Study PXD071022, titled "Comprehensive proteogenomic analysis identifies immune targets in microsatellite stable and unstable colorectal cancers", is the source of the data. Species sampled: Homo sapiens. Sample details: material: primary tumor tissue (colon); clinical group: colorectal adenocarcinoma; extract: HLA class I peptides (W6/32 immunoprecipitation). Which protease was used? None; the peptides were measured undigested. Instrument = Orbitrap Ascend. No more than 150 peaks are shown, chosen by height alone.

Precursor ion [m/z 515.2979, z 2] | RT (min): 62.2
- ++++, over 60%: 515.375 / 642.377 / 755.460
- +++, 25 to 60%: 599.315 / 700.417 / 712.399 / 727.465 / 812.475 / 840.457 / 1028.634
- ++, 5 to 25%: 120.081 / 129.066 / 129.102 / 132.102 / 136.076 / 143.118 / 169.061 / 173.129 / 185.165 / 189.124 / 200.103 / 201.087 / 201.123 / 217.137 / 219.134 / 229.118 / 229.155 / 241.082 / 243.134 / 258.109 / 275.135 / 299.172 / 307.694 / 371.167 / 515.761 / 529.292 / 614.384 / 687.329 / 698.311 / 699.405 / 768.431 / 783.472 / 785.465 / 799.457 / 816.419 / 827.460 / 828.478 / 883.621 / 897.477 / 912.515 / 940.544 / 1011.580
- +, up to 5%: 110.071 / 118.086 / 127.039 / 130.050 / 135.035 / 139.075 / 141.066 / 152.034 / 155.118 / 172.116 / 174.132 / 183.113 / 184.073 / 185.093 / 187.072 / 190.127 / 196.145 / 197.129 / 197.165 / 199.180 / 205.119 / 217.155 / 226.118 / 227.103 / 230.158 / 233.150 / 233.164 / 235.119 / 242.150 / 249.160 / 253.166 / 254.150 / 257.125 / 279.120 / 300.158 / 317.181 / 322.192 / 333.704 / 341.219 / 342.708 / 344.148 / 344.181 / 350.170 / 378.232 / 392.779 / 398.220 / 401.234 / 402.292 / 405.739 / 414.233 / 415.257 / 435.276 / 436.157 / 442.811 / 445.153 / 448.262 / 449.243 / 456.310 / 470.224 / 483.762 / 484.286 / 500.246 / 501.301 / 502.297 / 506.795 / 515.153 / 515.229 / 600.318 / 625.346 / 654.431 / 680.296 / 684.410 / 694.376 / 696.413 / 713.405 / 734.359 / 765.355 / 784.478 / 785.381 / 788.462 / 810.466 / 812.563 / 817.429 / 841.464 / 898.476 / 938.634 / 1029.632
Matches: {"MLRQIIGQA": 0.99}
Error: +1.1 ppm | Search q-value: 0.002 | Source protein: Cytochrome c oxidase subunit NDUFA4 (NDUFA4, O00483)
Fragment matches: 755.46 b6; 642.38 b5; 812.48 b7; 727.47 a6; 258.11 y3-NH3; 201.09 y2-NH3; 614.38 a5; 299.17 int(IGQ); 200.10 y2-H2O; 529.29 b4; 275.14 y3; 785.47 y7; 940.54 b8; 217.14 a2; 768.43 y7-NH3; 378.23 b6^2+; 501.30 y5; 401.23 b3; 625.35 b5-NH3; 257.13 y3-H2O